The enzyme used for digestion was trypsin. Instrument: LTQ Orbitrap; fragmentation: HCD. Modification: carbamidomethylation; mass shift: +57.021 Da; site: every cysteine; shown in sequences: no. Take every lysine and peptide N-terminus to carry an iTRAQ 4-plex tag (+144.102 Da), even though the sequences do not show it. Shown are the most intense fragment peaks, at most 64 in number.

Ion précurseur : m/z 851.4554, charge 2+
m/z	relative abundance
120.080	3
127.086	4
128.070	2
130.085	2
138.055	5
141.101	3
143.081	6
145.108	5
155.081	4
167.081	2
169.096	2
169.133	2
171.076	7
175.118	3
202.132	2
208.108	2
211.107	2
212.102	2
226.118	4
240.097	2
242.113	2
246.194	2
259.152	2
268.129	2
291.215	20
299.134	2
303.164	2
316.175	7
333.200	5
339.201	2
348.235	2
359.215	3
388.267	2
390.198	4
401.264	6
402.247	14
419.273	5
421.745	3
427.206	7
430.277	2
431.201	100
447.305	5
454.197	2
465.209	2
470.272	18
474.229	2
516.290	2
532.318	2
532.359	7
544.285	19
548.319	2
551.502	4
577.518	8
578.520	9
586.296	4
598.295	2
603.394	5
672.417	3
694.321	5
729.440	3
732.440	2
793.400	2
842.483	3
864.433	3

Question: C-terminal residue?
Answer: Residue: lysine (K).

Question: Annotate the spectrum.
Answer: 291.215 [y1+ +K], 419.273 [y2+ +Q], 532.359 [y3+ +L], 603.394 [y4+ +A], 732.440 [y5+ +E], 202.132 [b1+ +G], 259.152 [b2+ +G], 316.175 [b3+ +G], 431.201 [b4+ +D], 544.285 [b5+ +L], 401.264 [y2-H2O+], 402.247 [y2-NH3+], 842.483 [y6-H2O+], 516.290 [a5+], 212.102 [int PN], 299.134 [int PNS], 145.108 [whole tag]

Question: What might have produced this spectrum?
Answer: GGGDLPNSQEALQK
Conf.: 99%

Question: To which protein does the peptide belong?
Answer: Putative hydrolase DDAH2 (DDAH2, O95865), residues 238 to 251.

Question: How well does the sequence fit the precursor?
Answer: Error +1.5 ppm vs. calculated m/z 851.4541.